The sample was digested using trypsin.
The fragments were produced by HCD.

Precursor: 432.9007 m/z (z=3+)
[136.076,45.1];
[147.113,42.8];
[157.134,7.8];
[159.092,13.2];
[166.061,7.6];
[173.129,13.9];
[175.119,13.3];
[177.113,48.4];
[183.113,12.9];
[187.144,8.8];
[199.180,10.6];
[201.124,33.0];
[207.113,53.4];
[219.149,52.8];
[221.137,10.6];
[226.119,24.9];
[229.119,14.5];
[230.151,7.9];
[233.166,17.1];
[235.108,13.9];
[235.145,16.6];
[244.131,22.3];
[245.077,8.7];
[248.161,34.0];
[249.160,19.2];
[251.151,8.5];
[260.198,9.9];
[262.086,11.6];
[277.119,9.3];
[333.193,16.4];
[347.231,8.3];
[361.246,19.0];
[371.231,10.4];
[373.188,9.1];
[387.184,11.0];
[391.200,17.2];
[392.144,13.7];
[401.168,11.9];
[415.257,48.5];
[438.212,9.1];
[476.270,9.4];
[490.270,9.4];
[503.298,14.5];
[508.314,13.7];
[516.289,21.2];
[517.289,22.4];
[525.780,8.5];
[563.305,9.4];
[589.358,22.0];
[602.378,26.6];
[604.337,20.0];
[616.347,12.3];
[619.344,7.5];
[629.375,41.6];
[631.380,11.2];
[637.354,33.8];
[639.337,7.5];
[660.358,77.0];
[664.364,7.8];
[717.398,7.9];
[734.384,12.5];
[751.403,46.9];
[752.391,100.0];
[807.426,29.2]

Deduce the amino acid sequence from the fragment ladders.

The precursor appears at m/z 432.9007 with charge 3+; its neutral mass is 1295.680 Da.

y series read C-terminus first; origin at water plus a proton (19.018):
y1 147.113: +128.095 = K
y2 260.198: +113.085 = L/I
y3 361.246: +101.048 = T
y4 476.270: +115.024 = D
y5 563.305: +87.035 = S
y6 660.358: +97.053 = P
y7 807.426: +147.068 = F
From the end of the y ladder to the whole peptide (MH+): 489.26 = an unread stretch

b-ion series, N-terminus onward, starting at 1.007 (a proton):
b 490.270: +489.263 = an unread stretch
b 734.384: +244.114 = possibly F + P, or L/I + M (order not shown)

Result: [489.263]FPSDTLK, incomplete where a mass is shown. Leu and Ile weigh the same, so both are written L.

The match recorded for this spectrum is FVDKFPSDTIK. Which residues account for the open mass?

489.263 = FVDK (calculated 489.259)
Total: 1295.676 Da calculated, 1295.680 Da from the precursor.

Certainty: 0.99
Labelled peaks: {"147.11": "y1", "260.20": "y2", "361.25": "y3", "476.27": "y4", "563.31": "y5", "660.36": "y6", "807.43": "y7", "525.78": "y9^2", "490.27": "b4", "734.38": "b6", "219.15": "a2", "391.20": "internal DKF", "401.17": "internal PSDT"}